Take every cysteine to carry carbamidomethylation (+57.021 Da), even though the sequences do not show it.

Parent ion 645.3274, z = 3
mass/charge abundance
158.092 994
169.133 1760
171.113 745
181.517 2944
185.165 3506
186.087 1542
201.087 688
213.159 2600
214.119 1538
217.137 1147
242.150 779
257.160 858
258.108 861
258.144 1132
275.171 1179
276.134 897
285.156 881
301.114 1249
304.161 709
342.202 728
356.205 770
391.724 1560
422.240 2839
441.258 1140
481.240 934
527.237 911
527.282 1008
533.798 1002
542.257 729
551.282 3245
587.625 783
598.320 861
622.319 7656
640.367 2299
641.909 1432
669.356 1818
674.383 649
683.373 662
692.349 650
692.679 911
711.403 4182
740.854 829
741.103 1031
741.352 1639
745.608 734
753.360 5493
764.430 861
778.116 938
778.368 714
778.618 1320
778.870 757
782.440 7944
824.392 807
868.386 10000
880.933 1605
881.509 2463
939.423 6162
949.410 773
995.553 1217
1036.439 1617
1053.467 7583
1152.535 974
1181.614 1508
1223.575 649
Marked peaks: 275.171 -> y2 +QK, 422.240 -> y3 +F, 551.282 -> y4 +E, 622.319 -> y5 +A, 753.360 -> y6 +M, 868.386 -> y7 +D, 939.423 -> y8 +A, 1053.467 -> y9 +N, 527.237 -> y9^2+, 1152.535 -> y10 +V, 1223.575 -> y11 +A, 213.159 -> b2 +LV, 342.202 -> b3 +E, 527.282 -> b5 +QG, 640.367 -> b6 +L, 711.403 -> b7 +A, 782.440 -> b8 +A, 881.509 -> b9 +V, 995.553 -> b10 +N, 1181.614 -> b12 +AD, 257.160 -> y2-18, 258.144 -> y2-17, 1036.439 -> y9-17, 764.430 -> b8-18, 185.165 -> a2, 158.092 -> internal-QG-28, 171.113 -> internal-GL, 186.087 -> internal-QG, 201.087 -> internal-AE, 214.119 -> internal-VN, 242.150 -> internal-GLA, 258.108 -> internal-EQ, 276.134 -> internal-FQ, 285.156 -> internal-AVN, 301.114 -> internal-NAD
Best candidate: LVEQGLAAVNADMAEFQK
How sure: 0.99
Modifications: none | Precursor mass error: -0.6 ppm | Stretches of unproven order: L1-V2, Q4-G5, Q17-K18

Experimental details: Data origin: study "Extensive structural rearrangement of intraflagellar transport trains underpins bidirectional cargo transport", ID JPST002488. The material is from Chlamydomonas reinhardtii. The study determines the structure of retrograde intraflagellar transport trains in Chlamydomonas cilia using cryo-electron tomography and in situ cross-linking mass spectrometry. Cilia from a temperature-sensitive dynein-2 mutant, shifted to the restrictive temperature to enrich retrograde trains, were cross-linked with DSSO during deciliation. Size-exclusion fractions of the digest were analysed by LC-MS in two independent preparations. Experimental condition: strain: CC-4422 (dhc1b-3, mt+); genotype: dhc1b-3 temperature-sensitive dynein-2 heavy chain mutant; material: cilia; treatment: 34 °C for 10 hours, in situ DSSO cross-linking; medium: Tris-acetate-phosphate (TAP); extract: DSSO cross-linked peptides, size exclusion chromatography fraction; fraction: SEC C4. The protease here was trypsin. Acquisition instrument: Orbitrap Eclipse.